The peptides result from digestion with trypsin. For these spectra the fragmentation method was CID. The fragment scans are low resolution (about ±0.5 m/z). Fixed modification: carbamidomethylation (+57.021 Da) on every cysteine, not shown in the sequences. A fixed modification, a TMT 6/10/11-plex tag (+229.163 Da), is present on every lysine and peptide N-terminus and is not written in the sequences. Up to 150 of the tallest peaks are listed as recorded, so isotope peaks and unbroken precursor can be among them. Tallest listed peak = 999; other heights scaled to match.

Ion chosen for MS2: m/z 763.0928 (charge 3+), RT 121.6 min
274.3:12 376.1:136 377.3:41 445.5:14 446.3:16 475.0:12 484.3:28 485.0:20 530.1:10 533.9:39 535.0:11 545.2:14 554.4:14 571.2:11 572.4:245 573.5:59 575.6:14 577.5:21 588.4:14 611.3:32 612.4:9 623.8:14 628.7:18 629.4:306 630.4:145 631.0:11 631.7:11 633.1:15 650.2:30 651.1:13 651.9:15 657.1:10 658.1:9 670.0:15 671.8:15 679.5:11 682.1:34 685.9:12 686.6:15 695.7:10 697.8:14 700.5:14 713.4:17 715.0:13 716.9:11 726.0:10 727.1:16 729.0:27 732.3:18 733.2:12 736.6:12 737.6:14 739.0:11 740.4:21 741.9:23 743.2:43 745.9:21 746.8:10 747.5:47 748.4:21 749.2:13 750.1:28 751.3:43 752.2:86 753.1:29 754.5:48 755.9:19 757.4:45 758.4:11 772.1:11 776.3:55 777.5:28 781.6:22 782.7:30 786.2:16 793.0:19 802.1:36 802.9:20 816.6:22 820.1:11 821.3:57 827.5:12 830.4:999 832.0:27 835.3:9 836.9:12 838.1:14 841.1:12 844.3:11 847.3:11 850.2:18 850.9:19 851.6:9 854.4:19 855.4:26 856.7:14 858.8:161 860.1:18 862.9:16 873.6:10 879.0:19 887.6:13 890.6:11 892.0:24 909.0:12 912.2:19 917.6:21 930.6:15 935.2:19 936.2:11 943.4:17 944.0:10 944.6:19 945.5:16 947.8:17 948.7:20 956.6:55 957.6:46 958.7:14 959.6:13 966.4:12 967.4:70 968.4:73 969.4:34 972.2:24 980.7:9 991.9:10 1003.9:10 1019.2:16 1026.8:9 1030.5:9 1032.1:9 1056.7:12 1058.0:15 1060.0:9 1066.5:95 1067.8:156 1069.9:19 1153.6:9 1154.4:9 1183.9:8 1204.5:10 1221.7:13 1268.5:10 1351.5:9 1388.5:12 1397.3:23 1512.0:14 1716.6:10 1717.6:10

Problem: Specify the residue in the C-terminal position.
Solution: K, lysine.

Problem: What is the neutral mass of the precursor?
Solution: Taking the proton mass 1.00728 off the m/z and then multiplying by 3 gives 2286.257 Da.

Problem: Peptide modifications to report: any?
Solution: No, nothing to report.

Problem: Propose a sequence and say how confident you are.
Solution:
1. VLEDPAIVSDENFGPVK (0.99)

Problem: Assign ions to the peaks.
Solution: 376.1 = y1, 572.4 = y3, 629.4 = y4, 776.3 = y5, 967.4 = b7, 1066.5 = b8, 533.9 = b8++, 830.4 = b13++, 956.6 = b16++, 747.5 = b12-H2O++, 858.8 = y14++ or b14++, 377.3 = y1 isotope, 573.5 = y3 isotope, 630.4 = y4 isotope

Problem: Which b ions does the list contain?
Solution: b7, b8, b13 and b16.